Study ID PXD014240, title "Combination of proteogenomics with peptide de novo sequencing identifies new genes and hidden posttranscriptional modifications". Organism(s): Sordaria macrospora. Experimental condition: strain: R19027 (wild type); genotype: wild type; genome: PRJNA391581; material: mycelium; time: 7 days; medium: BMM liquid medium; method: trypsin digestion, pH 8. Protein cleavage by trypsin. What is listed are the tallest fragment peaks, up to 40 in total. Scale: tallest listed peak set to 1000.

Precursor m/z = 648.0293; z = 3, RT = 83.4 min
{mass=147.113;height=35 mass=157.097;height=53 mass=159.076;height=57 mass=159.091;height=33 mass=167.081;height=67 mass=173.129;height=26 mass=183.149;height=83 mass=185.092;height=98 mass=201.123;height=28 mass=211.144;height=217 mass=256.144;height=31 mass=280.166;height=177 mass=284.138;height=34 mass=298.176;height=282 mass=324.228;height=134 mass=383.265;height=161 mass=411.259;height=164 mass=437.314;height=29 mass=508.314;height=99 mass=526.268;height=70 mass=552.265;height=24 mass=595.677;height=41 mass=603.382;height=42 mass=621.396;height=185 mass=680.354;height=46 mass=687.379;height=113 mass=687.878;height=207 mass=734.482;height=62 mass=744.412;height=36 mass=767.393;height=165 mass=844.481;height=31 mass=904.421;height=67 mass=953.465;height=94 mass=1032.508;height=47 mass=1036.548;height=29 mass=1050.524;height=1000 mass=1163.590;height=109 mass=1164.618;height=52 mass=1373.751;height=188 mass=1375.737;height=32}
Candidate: SAPSLIPLLPWSKEFEK
How sure: secure, 99%
Modifications: none
Mass error: +2.5 ppm
Backbone bonds with an ion: 9 of 16
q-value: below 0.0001
Measured neutral mass: 1941.066 Da
Matched peaks: y1+ 147.113; y4+ 552.265; y5+ 680.354; y6+ 767.393; y7+ 953.465; y8+ 1050.524; y9+ 1163.590; y11+ 1373.751; y11++ 687.379; b2+ 159.076; y8-H2O+ 1032.508; internal PS-CO 157.097; internal PS-H2O 167.081; internal SL-CO 173.129; internal IP-CO 183.149; internal PS 185.092; internal SL 201.123; internal IP 211.144; internal PW-CO 256.144; internal PSL-H2O 280.166; internal PW 284.138; internal PSL 298.176; internal LIP 324.228; internal PSLI 411.259; internal LIPL 437.314; internal PSLIP 508.314; internal PSLIPL 621.396; Imm-W 159.091